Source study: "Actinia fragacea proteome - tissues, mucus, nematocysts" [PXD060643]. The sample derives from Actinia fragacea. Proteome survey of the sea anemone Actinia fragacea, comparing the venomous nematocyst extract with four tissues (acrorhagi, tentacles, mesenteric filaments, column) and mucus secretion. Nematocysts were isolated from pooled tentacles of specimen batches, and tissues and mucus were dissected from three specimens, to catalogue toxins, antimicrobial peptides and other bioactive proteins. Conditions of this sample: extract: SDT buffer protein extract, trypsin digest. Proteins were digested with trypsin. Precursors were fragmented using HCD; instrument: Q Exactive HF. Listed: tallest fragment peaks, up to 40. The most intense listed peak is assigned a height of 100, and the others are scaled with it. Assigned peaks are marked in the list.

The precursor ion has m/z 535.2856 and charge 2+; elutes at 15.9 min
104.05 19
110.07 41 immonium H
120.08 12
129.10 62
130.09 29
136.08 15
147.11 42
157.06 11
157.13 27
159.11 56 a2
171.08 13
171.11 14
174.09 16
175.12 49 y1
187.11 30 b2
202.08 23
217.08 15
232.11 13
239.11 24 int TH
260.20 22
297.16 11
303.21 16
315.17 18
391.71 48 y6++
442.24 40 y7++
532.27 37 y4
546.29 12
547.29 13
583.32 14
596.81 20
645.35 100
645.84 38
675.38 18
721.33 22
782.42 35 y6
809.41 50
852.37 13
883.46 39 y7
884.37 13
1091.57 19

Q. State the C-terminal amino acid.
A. Residue: arginine (R).

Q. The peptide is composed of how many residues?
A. Its length is 9 residues.

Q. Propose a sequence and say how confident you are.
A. SVTHLEVER
ID confidence: 0.99
Other contenders: none in contention

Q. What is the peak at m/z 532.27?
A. mz=532.27; ion=y4; description=the last 4 residues (EVER), charge 1+

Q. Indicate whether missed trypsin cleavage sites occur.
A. Count: 0.

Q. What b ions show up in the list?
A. b2.